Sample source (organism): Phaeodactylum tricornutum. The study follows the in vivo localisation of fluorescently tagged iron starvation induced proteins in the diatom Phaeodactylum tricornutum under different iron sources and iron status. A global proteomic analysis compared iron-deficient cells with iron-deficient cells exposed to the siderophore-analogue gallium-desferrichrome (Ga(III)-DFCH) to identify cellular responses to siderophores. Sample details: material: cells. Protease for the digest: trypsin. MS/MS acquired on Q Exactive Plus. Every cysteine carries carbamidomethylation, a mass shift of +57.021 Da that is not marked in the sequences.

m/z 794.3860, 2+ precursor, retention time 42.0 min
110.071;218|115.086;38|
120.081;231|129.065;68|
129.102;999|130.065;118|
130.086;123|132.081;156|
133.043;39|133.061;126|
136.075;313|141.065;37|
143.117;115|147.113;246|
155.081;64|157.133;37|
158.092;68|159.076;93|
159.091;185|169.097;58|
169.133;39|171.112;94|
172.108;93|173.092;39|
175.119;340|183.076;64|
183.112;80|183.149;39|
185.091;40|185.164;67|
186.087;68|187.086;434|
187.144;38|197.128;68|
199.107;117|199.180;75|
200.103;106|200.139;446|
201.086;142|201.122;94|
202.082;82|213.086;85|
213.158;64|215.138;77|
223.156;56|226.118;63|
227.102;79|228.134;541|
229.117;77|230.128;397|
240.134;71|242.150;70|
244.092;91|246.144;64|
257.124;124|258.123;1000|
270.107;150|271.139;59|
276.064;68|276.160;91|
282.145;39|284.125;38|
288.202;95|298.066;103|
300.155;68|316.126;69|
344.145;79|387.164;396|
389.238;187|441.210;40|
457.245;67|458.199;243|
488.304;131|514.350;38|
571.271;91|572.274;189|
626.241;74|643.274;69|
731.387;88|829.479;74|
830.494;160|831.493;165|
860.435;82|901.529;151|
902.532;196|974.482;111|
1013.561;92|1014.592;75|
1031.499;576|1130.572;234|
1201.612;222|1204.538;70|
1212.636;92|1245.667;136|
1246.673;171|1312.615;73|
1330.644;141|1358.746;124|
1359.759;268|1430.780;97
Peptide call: AWEAVGNENEVLEK, probability 99%
Modified residues: none; Elemental formula: C69H106N18O25; Monoisotopic mass: 1586.7577 Da; Mass error: -0.1 ppm; Matched intensity: 43%; Organism: Phaeodactylum tricornutum; Order taken from the database: A1-W2, N9-E10
Fragment annotation: 258.123 -> b_2, 129.102 -> y_1-18, 1031.499 -> y_9, 228.134 -> int. AVG, 230.128 -> a_2, 387.164 -> b_3, 147.113 -> y_1, 458.199 -> b_4, 1130.572 -> y_10, 1201.612 -> y_11, 389.238 -> y_3, 159.091 -> W immonium, 1330.644 -> y_12, 488.304 -> y_4, 130.086 -> y_1-17, 974.482 -> y_8, 276.160 -> y_2, 731.387 -> y_6, 860.435 -> y_7, 1312.615 -> b_12, 300.155 -> int. EAV, 271.139 -> int. VGN, 282.145 -> int. EAV-18